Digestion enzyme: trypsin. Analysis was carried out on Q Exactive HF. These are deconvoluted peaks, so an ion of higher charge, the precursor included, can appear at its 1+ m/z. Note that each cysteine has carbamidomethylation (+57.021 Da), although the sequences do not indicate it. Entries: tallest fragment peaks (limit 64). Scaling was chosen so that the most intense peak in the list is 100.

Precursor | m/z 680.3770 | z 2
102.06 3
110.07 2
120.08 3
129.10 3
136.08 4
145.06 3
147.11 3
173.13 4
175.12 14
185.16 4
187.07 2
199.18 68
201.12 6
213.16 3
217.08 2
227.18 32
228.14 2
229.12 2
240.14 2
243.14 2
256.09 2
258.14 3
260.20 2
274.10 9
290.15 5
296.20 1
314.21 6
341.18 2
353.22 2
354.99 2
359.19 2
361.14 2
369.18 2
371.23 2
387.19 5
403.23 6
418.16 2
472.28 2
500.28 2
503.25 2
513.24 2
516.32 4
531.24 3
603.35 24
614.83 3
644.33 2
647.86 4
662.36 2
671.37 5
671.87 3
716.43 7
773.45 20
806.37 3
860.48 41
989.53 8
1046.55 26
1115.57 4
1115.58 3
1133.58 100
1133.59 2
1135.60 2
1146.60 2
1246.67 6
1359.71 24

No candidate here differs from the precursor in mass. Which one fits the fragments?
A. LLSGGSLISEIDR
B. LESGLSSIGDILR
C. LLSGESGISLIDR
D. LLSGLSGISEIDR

Which one? C, LLSGESGISLIDR. b and y ions with a match: 10 for A, 8 for B, 17 for C and 10 for D.

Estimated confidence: 0.99
Labelled peaks: 102.06: imm E; 145.06: internal SG; 173.13: internal LS-CO; 175.12: y1; 187.07: internal GE; 199.18: a2; 201.12: internal LS; 217.08: internal ES; 227.18: b2; 229.12: internal ID; 240.14: internal LSG-H2O; 256.09: internal SGE-H2O; 258.14: internal LSG; 274.10: internal SGE; 290.15: y2; 296.20: b3-H2O; 314.21: b3; 353.22: b4-H2O; 361.14: internal SGES; 371.23: b4; 387.19: internal LSGE; 403.23: y3; 472.28: a5; 500.28: b5; 516.32: y4; 603.35: y5; 614.83: y12-H2O 2+; 644.33: b7; 671.37: prec-H2O 2+; 671.87: prec-NH3 2+; 716.43: y6; 773.45: y7; 860.48: y8; 989.53: y9; 1046.55: y10; 1115.57: y11-H2O; 1133.58: y11; 1246.67: y12